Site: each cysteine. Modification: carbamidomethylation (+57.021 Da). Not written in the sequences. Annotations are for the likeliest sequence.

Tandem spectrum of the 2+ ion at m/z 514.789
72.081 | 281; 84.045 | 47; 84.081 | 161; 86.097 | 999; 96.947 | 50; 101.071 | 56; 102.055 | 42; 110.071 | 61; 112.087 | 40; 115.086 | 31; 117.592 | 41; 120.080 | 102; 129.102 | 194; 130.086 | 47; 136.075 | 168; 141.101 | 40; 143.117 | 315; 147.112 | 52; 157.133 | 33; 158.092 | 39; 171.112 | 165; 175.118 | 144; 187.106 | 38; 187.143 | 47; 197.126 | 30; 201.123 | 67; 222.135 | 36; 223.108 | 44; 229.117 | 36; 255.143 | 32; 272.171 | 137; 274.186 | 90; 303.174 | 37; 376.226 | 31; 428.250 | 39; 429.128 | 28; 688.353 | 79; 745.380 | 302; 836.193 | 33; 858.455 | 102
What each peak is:
72.081,immonium V
84.045,immonium E-H2O
86.097,immonium L/I
102.055,immonium E
112.087,immonium R-NH3
143.117,a2
158.092,y1-NH3
171.112,b2
175.118,y1
201.123,internal-DL-CO
229.117,internal-DL
274.186,y2
688.353,y6
745.380,y7
858.455,y8
Peptide call: GLLGGDLEVR
Est. probability: 99%
Other candidates: none
Formula: C44H77N13O15; Theoretical neutral mass: 1027.5662 Da; Share of listed intensity explained: 64%; Measured neutral mass: 1027.563 Da

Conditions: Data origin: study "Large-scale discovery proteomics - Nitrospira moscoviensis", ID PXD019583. Taxon: Nitrospira moscoviensis. Experimental condition: run type: fraction series; strain: M-1; genome: NZ_CP011801.1; material: cells; medium: NOB mineral salts medium with nitrite; setting: membrane bioreactor, steady state; extract: soluble protein fraction, high pH reversed-phase fractionated; fraction: high pH fraction 3. Digestion of the proteins employed trypsin. Source instrument: Q Exactive.